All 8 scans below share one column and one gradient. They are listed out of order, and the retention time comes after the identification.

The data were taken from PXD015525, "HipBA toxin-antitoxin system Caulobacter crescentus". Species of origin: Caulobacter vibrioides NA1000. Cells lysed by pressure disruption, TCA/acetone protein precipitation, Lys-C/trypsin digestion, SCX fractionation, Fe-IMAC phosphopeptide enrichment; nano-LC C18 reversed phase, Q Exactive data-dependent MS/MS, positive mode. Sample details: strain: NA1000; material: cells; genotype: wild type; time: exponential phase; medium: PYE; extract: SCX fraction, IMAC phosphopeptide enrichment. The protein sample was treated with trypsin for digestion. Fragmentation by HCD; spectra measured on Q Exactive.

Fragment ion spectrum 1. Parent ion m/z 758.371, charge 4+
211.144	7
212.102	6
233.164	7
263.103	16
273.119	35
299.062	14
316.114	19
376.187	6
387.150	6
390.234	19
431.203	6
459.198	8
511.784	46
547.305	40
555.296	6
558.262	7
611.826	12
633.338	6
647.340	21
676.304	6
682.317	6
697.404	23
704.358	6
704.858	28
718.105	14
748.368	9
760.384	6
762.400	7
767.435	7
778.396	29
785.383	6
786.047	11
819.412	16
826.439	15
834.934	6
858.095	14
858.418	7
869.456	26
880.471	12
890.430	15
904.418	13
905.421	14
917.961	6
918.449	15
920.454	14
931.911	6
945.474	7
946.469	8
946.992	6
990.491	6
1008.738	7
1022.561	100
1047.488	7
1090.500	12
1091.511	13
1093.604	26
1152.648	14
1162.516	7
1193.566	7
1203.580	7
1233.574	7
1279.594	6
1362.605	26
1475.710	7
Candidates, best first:
1. SGQWVERFGDAELFDAEAPVEHAVSVGK | very strong
Fragment assignments: 263.103 -> internal FD | 273.119 -> b3+ | 316.114 -> internal DAE | 376.187 -> internal LFD | 387.150 -> internal DAEA | 390.234 -> y4+ | 431.203 -> a4+ | 459.198 -> b4+ | 511.784 -> y10++ | 547.305 -> y11++ | 558.262 -> b5+ | 611.826 -> y12++ | 633.338 -> internal PVEHAV | 647.340 -> y13++ | 697.404 -> y7+ | 704.858 -> y14++ | 778.396 -> y15++ | 826.439 -> y8+ | 834.934 -> y16++ | 858.095 -> y24+++ | 990.491 -> b8+ | 1022.561 -> y10+ | 1047.488 -> b9+ | 1093.604 -> y11+ | 1162.516 -> b10+ | 1233.574 -> b11+ | 1362.605 -> b12+ | 1475.710 -> b13+
Elution time: 28.3 minutes

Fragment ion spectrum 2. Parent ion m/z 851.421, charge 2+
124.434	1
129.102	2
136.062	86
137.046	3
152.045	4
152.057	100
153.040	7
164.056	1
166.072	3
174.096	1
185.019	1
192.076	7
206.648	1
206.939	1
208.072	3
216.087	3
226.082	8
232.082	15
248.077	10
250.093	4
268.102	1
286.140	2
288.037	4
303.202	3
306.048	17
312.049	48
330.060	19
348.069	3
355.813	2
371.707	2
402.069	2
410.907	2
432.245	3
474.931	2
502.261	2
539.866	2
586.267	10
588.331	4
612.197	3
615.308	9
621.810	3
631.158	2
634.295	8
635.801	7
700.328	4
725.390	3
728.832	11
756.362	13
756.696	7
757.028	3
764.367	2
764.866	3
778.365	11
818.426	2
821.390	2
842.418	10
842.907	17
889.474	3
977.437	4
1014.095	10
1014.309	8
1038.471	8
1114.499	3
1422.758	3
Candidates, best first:
1. RSAFGDTNQHGVEGVK | very strong
Fragment assignments: 129.102 -> y1-H2O+ | 303.202 -> y3+ | 432.245 -> y4+ | 586.267 -> b11++ | 588.331 -> y6+ | 634.295 -> b6+ | 635.801 -> b12++ | 700.328 -> b13++ | 725.390 -> y7+ | 728.832 -> b14++ | 764.367 -> y15-H2O++ | 764.866 -> y15-NH3++ | 778.365 -> b15++ | 842.418 -> prec-H2O++ | 842.907 -> prec-NH3++ | 977.437 -> b9+ | 1114.499 -> b10+
Elution time: 14.0 minutes

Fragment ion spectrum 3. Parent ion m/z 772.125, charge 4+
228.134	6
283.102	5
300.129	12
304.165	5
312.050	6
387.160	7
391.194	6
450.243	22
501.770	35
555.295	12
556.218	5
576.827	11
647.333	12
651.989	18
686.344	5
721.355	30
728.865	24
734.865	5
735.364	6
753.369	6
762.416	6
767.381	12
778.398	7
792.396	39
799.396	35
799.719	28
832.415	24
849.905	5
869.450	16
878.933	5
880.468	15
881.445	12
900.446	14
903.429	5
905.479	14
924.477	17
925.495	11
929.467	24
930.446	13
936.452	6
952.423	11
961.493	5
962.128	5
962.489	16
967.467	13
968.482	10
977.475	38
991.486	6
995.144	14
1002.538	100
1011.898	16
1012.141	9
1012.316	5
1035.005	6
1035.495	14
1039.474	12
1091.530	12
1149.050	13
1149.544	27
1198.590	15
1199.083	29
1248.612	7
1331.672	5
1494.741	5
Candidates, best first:
1. NANSGFVVDIDPERDYPGHPLAGVDFQR | very strong
Fragment assignments: 228.134 -> internal AGV | 283.102 -> b3-NH3+ | 300.129 -> b3+ | 304.165 -> internal GFV | 387.160 -> b4+ | 391.194 -> internal SGFV | 450.243 -> y3+ | 501.770 -> y9++ | 647.333 -> y12++ | 651.989 -> y17+++ | 721.355 -> y6+ | 728.865 -> y13++ | 792.396 -> y7+ | 799.396 -> y21+++ | 832.415 -> y22+++ | 881.445 -> y23+++ | 900.446 -> y24+++ | 905.479 -> y8+ | 929.467 -> y25+++ | 967.467 -> y26+++ | 968.482 -> y17-H2O++ | 977.475 -> y17++ | 1002.538 -> y9+ | 1035.005 -> y18++ | 1091.530 -> y19++ | 1149.050 -> y20++ | 1149.544 -> y20++ M+1 | 1198.590 -> y21++ | 1199.083 -> y21++ M+1
Elution time: 26.9 minutes

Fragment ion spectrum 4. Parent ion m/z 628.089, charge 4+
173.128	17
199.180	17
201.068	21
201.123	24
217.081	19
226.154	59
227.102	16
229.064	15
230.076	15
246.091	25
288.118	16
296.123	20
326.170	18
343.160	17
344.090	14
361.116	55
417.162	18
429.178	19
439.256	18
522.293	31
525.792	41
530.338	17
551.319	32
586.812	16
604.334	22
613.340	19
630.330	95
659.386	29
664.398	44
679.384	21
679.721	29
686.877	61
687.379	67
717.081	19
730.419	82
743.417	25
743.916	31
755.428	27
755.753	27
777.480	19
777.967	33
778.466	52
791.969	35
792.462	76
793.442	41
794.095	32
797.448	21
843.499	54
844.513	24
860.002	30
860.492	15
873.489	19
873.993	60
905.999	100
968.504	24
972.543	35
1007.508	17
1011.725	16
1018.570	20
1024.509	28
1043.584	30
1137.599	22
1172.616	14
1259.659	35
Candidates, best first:
1. MNDLPKPEVLISEAEIAERVQK | very strong
Fragment assignments: 173.128 -> internal IS-CO | 201.123 -> internal IS | 217.081 -> internal SE | 226.154 -> internal PK | 227.102 -> internal PE | 229.064 -> b2-NH3+ | 230.076 -> internal ND | 246.091 -> b2+ | 288.118 -> internal SEA | 326.170 -> internal DLP | 343.160 -> internal NDL | 344.090 -> b3-NH3+ | 361.116 -> b3+ | 417.162 -> internal SEAE | 439.256 -> internal PEVL | 522.293 -> y9++ | 530.338 -> y4+ | 551.319 -> internal PKPEV | 586.812 -> y10++ | 604.334 -> y16+++ | 630.330 -> y11++ | 659.386 -> y5+ | 664.398 -> internal PKPEVL | 679.384 -> y18+++ | 679.721 -> y18+++ M+1 | 686.877 -> y12++ | 687.379 -> y12++ M+1 | 717.081 -> y19+++ | 730.419 -> y6+ | 743.417 -> y13++ | 743.916 -> y13++ M+1 | 755.428 -> y20+++ | 793.442 -> y21+++ | 843.499 -> y7+ | 905.999 -> y16++ | 972.543 -> y8+ | 1018.570 -> y18++ | 1024.509 -> b9+ | 1043.584 -> y9+ | 1137.599 -> b10+ | 1172.616 -> y10+ | 1259.659 -> y11+
Elution time: 27.8 minutes

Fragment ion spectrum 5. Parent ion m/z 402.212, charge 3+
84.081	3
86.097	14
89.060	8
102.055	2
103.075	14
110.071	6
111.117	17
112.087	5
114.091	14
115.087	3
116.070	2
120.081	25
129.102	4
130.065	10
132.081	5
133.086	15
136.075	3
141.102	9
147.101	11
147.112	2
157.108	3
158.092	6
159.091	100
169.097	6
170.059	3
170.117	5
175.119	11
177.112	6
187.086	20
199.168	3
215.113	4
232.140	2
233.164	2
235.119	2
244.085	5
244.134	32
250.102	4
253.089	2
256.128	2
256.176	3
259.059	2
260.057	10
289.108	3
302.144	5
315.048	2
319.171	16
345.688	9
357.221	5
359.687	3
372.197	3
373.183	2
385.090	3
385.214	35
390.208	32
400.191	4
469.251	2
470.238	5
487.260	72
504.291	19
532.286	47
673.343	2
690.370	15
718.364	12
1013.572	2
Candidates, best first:
1. RVEFWPASGR | very strong
Fragment assignments: 102.055 -> imm E | 112.087 -> imm R-NH3 | 120.081 -> b2-NH3++ | 141.102 -> internal PA-CO | 157.108 -> y1-H2O+ | 158.092 -> y1-NH3+ | 159.091 -> imm W | 169.097 -> internal PA | 175.119 -> y1+ | 215.113 -> y2-NH3+ | 232.140 -> y2+ | 244.134 -> y5++ | 256.128 -> internal PAS | 256.176 -> b2+ | 302.144 -> y3-NH3+ | 319.171 -> y3+ | 357.221 -> a3+ | 359.687 -> b5++ | 372.197 -> y4-H2O+ | 373.183 -> y4-NH3+ | 385.214 -> b3+ | 390.208 -> y4+ | 469.251 -> y5-H2O+ | 470.238 -> y5-NH3+ | 487.260 -> y5+ | 504.291 -> a4+ | 532.286 -> b4+ | 673.343 -> y6+ | 690.370 -> a5+ | 718.364 -> b5+
Elution time: 21.7 minutes

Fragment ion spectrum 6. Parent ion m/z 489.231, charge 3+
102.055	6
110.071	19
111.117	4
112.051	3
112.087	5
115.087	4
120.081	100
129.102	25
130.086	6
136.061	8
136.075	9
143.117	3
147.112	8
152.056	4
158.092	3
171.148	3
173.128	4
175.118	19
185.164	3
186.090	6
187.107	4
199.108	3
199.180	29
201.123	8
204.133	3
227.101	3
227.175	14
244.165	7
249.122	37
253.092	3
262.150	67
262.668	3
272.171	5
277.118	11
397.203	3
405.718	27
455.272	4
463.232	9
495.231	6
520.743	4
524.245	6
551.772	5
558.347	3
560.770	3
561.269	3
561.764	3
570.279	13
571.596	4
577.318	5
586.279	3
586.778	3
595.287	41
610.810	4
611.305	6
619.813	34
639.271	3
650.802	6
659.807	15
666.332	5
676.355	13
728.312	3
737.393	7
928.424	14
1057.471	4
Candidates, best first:
1. FESLGRHDFDSR | very strong
Fragment assignments: 102.055 -> imm E | 110.071 -> imm H | 112.087 -> imm R-NH3 | 120.081 -> imm F | 158.092 -> y1-NH3+ | 173.128 -> internal SL-CO | 175.118 -> y1+ | 201.123 -> internal SL | 249.122 -> a2+ | 253.092 -> internal HD | 262.150 -> y2+ | 277.118 -> b2+ | 495.231 -> y8++ | 524.245 -> y4+ | 551.772 -> y9++ | 586.279 -> y10-H2O++ | 586.778 -> y10-NH3++ | 595.287 -> y10++ | 639.271 -> y5+ | 650.802 -> y11-H2O++ | 659.807 -> y11++
Elution time: 17.1 minutes

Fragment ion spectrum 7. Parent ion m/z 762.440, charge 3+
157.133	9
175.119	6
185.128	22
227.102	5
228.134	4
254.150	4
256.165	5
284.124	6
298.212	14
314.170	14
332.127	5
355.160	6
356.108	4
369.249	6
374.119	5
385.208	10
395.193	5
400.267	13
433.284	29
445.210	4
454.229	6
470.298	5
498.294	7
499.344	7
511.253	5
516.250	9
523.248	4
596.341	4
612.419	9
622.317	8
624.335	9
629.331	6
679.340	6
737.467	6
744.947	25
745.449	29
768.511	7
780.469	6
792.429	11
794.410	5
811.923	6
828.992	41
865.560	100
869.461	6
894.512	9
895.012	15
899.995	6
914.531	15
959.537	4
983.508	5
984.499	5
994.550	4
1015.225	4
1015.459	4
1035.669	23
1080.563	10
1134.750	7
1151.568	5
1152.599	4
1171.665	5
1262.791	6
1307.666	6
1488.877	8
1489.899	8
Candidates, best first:
1. LALAEMPAPEGAVGIPGVIVPRK | very strong
Fragment assignments: 157.133 -> a2+ | 185.128 -> b2+ | 227.102 -> internal PE | 228.134 -> internal GAV | 254.150 -> internal PGV | 256.165 -> internal ALA | 284.124 -> internal PEG | 298.212 -> b3+ | 314.170 -> internal LAE | 332.127 -> internal AEM | 355.160 -> internal APEG | 369.249 -> b4+ | 385.208 -> internal ALAE | 395.193 -> internal PAPE | 400.267 -> y3+ | 433.284 -> y8++ | 445.210 -> internal LAEM | 454.229 -> internal PEGAV | 470.298 -> a5+ | 498.294 -> b5+ | 511.253 -> internal PEGAVG | 523.248 -> internal PAPEGA | 612.419 -> y5+ | 629.331 -> b6+ | 744.947 -> y15++ | 745.449 -> y15++ M+1 | 768.511 -> y7+ | 780.469 -> y16++ | 828.992 -> y17++ | 865.560 -> y8+ | 894.512 -> y18++ | 895.012 -> y18++ M+1 | 994.550 -> y20++ | 1035.669 -> y10+ | 1151.568 -> b12+ | 1262.791 -> y13+ | 1307.666 -> b14+ | 1488.877 -> y15+
Elution time: 28.1 minutes

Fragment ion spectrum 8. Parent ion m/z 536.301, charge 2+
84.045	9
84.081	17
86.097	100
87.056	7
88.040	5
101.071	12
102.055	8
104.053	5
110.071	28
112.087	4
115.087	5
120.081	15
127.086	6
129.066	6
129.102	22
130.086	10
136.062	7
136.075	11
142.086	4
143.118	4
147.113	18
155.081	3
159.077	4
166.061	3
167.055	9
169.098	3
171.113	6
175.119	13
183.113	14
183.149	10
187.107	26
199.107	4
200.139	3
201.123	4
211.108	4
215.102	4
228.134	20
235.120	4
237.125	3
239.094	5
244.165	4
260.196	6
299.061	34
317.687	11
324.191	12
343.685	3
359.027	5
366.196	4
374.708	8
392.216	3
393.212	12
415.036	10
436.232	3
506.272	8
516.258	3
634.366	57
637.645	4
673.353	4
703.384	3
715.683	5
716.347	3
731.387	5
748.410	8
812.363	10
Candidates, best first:
1. (-17.03)-QVLNPSFRK | strong
Fragment assignments: 84.045 -> a1+ | 84.081 -> imm K-NH3 | 86.097 -> imm L/I | 87.056 -> imm N | 101.071 -> imm Q | 112.087 -> imm R-NH3 | 120.081 -> imm F | 129.102 -> y1-H2O+ | 130.086 -> y1-NH3+ | 147.113 -> y1+ | 183.113 -> a2+ | 200.139 -> internal LN-CO | 211.108 -> b2+ | 228.134 -> internal LN | 317.687 -> y5++ | 324.191 -> b3+ | 366.196 -> y6-NH3++ | 374.708 -> y6++ | 634.366 -> y5+ | 731.387 -> y6-NH3+ | 748.410 -> y6+
Elution time: 20.1 minutes